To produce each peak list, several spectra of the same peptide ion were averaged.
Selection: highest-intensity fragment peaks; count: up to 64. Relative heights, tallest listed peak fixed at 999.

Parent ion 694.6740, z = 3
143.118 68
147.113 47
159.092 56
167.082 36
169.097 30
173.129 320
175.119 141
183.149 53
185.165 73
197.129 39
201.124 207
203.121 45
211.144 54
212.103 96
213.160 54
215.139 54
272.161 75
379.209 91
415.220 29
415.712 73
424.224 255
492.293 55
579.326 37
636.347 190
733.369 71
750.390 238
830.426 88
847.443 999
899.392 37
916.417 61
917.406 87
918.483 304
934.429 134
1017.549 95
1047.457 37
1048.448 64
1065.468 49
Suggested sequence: TVAFNTNGEMVAPNGSIGFR
Posterior probability: 0.99
Alternative assignments: none
Elemental formula: C90H140N26O29S
Backbone bonds with an ion: 12 of 19
Residues the ladder does not order: T1-V2, F4-E9, G18-F19
Explained peaks: 175.119 -> y1; 379.209 -> y3; 492.293 -> y4; 579.326 -> y5; 636.347 -> y6; 750.390 -> y7; 847.443 -> y8; 424.224 -> y8^2; 918.483 -> y9; 1017.549 -> y10; 201.124 -> b2; 272.161 -> b3; 934.429 -> b9; 1065.468 -> b10; 733.369 -> y7-NH3; 415.220 -> y8-H2O^2; 415.712 -> y8-NH3^2; 916.417 -> b9-H2O; 917.406 -> b9-NH3; 1047.457 -> b10-H2O; 1048.448 -> b10-NH3; 173.129 -> a2; 169.097 -> int AP; 212.103 -> int PN

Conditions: The material is from Escherichia coli. Acquired with HCD fragmentation.